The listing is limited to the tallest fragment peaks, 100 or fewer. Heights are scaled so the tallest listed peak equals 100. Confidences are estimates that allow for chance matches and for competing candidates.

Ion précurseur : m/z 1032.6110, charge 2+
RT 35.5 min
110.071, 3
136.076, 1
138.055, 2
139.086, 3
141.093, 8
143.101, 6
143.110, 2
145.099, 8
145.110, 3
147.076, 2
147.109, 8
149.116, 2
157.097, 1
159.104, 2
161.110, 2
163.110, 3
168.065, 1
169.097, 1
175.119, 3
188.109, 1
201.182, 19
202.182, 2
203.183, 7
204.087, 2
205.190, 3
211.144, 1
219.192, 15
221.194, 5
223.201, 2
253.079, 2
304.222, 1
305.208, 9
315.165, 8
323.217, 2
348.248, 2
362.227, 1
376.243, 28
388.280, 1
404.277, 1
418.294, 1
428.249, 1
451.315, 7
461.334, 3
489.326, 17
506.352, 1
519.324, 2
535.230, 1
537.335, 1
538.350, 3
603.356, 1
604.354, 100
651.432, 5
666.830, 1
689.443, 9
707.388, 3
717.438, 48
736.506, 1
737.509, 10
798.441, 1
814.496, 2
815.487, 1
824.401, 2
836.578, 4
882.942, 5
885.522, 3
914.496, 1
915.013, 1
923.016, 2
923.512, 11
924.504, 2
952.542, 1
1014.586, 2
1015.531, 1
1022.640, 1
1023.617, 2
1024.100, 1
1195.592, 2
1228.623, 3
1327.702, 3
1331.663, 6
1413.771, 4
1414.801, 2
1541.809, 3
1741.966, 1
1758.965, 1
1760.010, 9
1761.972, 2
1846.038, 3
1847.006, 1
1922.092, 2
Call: [+304.2054]-K[+304.2054]VGEFEDLSK[+304.2054], 0.90
PTMs: an iTRAQ 8-plex tag on the N-terminus, an iTRAQ 8-plex tag on K1 and an iTRAQ 8-plex tag on K10
Chemical formula: C72[13C]21H154N21[15N]3O27
Matched intensity: 10%
Bond coverage: 6 of 9
Protein: CAP-Gly domain-containing protein (C7M84_013126, A0A3R7PEQ3)
Position in protein: 186-195
Protein's organism: Penaeus vannamei
Fragment matches: {"451.32": "y1", "538.35": "y2", "651.43": "y3", "707.39": "b7²⁺", "737.51": "b1", "798.44": "b9-H2O²⁺", "836.58": "b2", "1022.64": "b4", "1023.62": "precursor-H2O²⁺", "1024.10": "precursor-NH3²⁺", "1228.62": "y8", "1327.70": "y9", "1413.77": "b7"}

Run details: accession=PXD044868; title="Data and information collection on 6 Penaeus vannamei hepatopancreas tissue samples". The sample was prepared from Penaeus vannamei. Sample details: material: hepatopancreas; treatment: white spot syndrome virus infection; time: 12 h post infection. The peptides result from digestion with trypsin. The mass spectrometer used for acquisition was Q Exactive HF.